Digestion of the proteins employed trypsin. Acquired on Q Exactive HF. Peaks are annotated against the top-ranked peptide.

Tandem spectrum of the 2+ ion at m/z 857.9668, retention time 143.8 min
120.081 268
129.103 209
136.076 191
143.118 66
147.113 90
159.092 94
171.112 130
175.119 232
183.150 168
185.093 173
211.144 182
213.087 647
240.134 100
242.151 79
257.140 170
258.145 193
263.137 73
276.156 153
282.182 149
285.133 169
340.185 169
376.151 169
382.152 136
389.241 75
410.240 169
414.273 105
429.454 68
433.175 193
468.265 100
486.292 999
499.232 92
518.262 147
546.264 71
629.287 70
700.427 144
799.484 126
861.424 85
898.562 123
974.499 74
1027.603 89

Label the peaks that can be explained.
147.113 y1, 276.156 y2, 389.241 y3, 486.292 y4, 700.427 y6, 799.484 y7, 898.562 y8, 1027.603 y9, 240.134 b3, 129.103 y1-H2O, 258.145 y2-H2O, 340.185 internal PIE, 376.151 internal PDY, 433.175 internal PDYG, 136.076 immonium Y

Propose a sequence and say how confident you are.
* AAPDYGIEVVTLPIEK | confident, 99%

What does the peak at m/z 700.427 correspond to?
For m/z 700.427, the assignment is y6: the last 6 residues (TLPIEK), charge 1+.